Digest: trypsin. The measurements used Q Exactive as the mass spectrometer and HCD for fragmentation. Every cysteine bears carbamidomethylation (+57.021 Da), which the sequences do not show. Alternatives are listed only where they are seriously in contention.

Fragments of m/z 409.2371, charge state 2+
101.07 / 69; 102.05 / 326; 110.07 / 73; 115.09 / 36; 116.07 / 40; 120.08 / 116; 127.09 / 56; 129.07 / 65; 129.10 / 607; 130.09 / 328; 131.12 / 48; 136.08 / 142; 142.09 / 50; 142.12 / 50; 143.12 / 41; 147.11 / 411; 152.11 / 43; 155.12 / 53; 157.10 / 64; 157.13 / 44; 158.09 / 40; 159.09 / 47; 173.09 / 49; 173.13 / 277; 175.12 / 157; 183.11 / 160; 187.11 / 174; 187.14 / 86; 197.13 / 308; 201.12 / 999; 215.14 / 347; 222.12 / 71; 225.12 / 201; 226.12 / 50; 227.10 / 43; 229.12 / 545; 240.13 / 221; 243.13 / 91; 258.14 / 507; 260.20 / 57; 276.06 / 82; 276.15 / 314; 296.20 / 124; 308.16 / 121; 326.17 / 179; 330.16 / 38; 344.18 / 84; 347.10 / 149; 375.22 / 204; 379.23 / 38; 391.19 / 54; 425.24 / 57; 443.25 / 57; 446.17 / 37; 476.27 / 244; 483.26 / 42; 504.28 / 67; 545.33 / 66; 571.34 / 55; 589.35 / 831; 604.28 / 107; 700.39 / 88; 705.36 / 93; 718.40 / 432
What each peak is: 147.11: y1, 276.15: y2, 375.22: y3, 476.27: y4, 589.35: y5, 718.40: y6, 229.12: b2, 443.25: b4, 129.10: y1-H2O, 130.09: y1-NH3, 258.14: y2-H2O, 571.34: y5-H2O, 700.39: y6-H2O, 425.24: b4-H2O, 201.12: a2, 187.14: internal-LT-CO, 197.13: internal-LT-H2O, 215.14: internal-LT, 225.12: internal-EL-H2O, 243.13: internal-EL, 326.17: internal-ELT-H2O, 330.16: internal-TVE, 344.18: internal-ELT, 102.05: E immonium
Proposed sequence: VELTVEK
Confidence in the match: possible, 50%
Other possibilities: VEITVEK [possible, 50%]
These differ only by I and L, which have the same mass.